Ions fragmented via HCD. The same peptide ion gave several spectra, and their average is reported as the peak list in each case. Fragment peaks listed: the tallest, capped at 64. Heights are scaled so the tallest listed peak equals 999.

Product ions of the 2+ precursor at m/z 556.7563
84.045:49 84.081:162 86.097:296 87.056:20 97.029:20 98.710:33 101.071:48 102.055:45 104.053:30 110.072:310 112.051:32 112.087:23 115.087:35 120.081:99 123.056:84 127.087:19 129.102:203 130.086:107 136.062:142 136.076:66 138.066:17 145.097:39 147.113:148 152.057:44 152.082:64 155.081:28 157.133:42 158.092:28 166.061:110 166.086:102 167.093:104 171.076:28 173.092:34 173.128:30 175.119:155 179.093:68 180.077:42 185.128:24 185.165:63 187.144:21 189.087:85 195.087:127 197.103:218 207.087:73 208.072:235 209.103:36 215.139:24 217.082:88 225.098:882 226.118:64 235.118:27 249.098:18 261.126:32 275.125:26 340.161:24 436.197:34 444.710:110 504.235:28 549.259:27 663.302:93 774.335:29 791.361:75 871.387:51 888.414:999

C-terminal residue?
Arginine, symbol R.

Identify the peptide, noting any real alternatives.
SHPQNGWMR (firm)

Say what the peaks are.
Imm-Q-NH3 at 84.045, Imm-N at 87.056, Imm-Q at 101.071, Imm-M at 104.053, Imm-H at 110.072, Imm-R-NH3 at 112.087, y1-NH3+ at 158.092, y1+ at 175.119, a2+ at 197.103, b2-H2O+ at 207.087, b2+ at 225.098, PQ internal at 226.118, HP internal at 235.118, PQN internal at 340.161, y7-NH3++ at 436.197, y7++ at 444.710, y4+ at 549.259, y5+ at 663.302, y6-NH3+ at 774.335, y6+ at 791.361, y7-NH3+ at 871.387, y7+ at 888.414

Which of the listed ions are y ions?
y1, y4, y5, y6 and y7.

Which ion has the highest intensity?
The peak at m/z 888.414 comes from y7+, that is, the last 7 residues (PQNGWMR), charge 1+.